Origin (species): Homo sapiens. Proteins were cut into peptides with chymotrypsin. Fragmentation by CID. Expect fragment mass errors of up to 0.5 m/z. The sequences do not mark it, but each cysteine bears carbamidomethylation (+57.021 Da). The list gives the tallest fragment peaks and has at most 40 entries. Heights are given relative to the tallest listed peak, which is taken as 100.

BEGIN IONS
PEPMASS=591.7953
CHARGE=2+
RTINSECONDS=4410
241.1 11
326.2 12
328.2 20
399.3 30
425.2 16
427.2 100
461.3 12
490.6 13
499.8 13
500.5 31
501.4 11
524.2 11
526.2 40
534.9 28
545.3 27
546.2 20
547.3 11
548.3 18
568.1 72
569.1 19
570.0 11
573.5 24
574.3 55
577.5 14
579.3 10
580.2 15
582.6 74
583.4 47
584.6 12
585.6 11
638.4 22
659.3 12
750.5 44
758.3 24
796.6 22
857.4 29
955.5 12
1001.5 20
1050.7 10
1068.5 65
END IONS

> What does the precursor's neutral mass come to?
Computed: 1181.576 Da. Method: (m/z − 1.00728) × 2.

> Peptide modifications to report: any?
No modifications to list.

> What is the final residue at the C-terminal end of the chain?
The residue is tyrosine (Y).

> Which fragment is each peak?
582.6 -> parent-H2O++ | 857.4 -> b8 | 545.3 -> b5 | 758.3 -> b7 | 638.4 -> y6 | 1001.5 -> b10 | 425.2 -> y4 | 659.3 -> b6 | 326.2 -> y3 | 524.2 -> y5

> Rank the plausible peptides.
LATCVNVVGSY, probability 99%

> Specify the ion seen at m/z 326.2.
m/z 326.2 is y3: the last 3 residues (GSY), charge 1+.